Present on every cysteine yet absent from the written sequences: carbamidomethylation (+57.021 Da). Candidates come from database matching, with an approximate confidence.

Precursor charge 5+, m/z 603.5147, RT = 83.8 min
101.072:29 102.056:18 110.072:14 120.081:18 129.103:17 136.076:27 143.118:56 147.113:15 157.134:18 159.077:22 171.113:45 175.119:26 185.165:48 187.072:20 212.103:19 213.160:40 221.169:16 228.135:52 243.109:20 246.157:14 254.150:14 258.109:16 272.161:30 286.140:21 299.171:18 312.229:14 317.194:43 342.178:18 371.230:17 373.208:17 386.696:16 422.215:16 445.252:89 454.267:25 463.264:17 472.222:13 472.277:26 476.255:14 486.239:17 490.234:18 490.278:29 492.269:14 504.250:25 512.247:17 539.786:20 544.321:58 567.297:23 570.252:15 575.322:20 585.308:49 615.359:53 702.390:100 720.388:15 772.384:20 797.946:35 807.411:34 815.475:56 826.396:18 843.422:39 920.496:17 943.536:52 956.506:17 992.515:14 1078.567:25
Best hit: VQNTSLEAIVQNASSDNQGIQLSAVQAAR selected as M+1 [0.90]
PTMs: none
Monoisotopic mass: 3011.5272 Da
Explained intensity: 60%
Source protein: Importin subunit alpha-3 (KPNA4, O00629)
Location: 68-96
Peak assignments: imm(Q) = 101.07 | imm(E) = 102.06 | internal GI-CO = 143.12 | internal AS = 159.08 | internal GI = 171.11 | y1 = 175.12 | internal IV-CO = 185.17 | internal IV = 213.16 | b2 = 228.14 | internal QN = 243.11 | y2 = 246.16 | internal LSA-H2O = 254.15 | internal LSA = 272.16 | internal QGI = 299.17 | y3 = 317.19 | b3 = 342.18 | internal LSAV = 371.23 | y4 = 445.25 | y9-H2O^2+ = 463.26 | b5-H2O = 512.25 | y5 = 544.32 | y6 = 615.36 | y7 = 702.39 | b7 = 772.38 | y8 = 815.48 | b8-NH3 = 826.40 | b8 = 843.42 | y9 = 943.54 | b9 = 956.51

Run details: The sample was obtained from Homo sapiens. Sample conditions: material: bladder tissue; method: LC-MS/MS, Q Exactive HF. Digestion protease: trypsin. Fragmented by HCD.